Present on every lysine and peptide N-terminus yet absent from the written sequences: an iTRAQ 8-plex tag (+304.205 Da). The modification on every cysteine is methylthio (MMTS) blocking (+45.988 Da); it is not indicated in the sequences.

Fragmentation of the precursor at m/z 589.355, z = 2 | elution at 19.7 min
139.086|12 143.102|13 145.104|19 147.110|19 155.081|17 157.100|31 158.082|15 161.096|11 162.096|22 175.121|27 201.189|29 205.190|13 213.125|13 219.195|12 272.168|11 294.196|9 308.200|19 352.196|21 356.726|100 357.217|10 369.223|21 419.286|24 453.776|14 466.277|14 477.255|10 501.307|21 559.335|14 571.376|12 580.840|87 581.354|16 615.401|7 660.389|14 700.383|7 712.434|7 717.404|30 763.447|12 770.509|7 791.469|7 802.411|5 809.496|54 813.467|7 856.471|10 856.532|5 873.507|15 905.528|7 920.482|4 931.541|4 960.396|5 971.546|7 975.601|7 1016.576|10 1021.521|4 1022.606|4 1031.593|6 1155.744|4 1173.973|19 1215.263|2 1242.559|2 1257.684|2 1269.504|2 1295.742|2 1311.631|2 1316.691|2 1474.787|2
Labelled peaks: y1 = 175.12 | y2 = 272.17 | y3 = 369.22 | y4 = 466.28 | y6 = 660.39 | y7 = 717.40 | b4 = 712.43 | b4 2+ = 356.73 | b5 = 809.50 | b6 2+ = 453.78 | y3-NH3 = 352.20 | y7-NH3 = 700.38 | b2-NH3 = 501.31 | b5-H2O = 791.47 | p-NH3 2+ = 580.84 | internal GP = 155.08
ID: RGPPPPPR
Confidence: 98%
Alternatives: none close
PTMs: only the fixed ones
Molecular formula: C46[13C]7H88N17[15N]O12
Monoisotopic mass: 1176.7034 Da
Measured neutral mass: 1176.695 Da

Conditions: The sample was taken from Homo sapiens. Sample details: strain: Calu-3; material: cells. Proteins were subjected to digestion with trypsin. These spectra were measured on TripleTOF 5600.